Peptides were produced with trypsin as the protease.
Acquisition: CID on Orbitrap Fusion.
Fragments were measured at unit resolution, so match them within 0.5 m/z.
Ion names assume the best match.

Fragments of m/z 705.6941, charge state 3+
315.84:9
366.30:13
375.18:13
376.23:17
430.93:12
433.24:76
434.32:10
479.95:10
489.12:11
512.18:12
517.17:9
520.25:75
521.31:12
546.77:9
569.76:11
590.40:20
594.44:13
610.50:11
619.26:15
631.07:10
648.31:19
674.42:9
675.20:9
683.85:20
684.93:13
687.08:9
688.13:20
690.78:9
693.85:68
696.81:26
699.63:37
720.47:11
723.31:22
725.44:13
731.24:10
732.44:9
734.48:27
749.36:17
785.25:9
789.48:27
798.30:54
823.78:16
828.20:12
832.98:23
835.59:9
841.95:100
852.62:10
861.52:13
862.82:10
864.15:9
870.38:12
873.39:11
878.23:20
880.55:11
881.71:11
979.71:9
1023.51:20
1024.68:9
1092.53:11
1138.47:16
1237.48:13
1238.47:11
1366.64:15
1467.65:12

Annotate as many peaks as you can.
y1 +K(+229.16) 376.23, y2 +G 433.24, y3 +S 520.25, y4 +Q 648.31, y5 +T 749.36, y5(2+) 375.18, y8 +DVE 1092.53, y8(2+) 546.77, y11(2+) +SNV 696.81, b6 723.31, b9 +SNV 1023.51, b9(2+) 512.18, b10 +D 1138.47, b10(2+) 569.76, b11 +V 1237.48, b11(2+) 619.26, b12 +E 1366.64, b12(2+) 683.85, b13 +T 1467.65, b13(2+) 734.48, b14(2+) +Q 798.30, b15(2+) +S 841.95, b16(2+) +G 870.38, b13-H2O(2+) 725.44, b14-H2O(2+) 789.48, b15-H2O(2+) 832.98, precursor-H2O(3+) 699.63, y2 13C 434.32, y3 13C 521.31, b9 13C 1024.68, b11 13C 1238.47

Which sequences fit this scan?
* HELTEISNVDVETQSGK(+229.16) [very high, 99%]

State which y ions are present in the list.
y1, y2, y3, y4, y5, y8 and y11.

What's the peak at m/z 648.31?
m/z 648.31, ion y4, the last 4 residues (QSGK), charge 1+.

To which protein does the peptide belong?
Neuroblast differentiation-associated protein AHNAK (AHNAK, Q09666), residues 187 to 203.

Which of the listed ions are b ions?
b6, b9, b10, b11, b12, b13, b14, b15 and b16.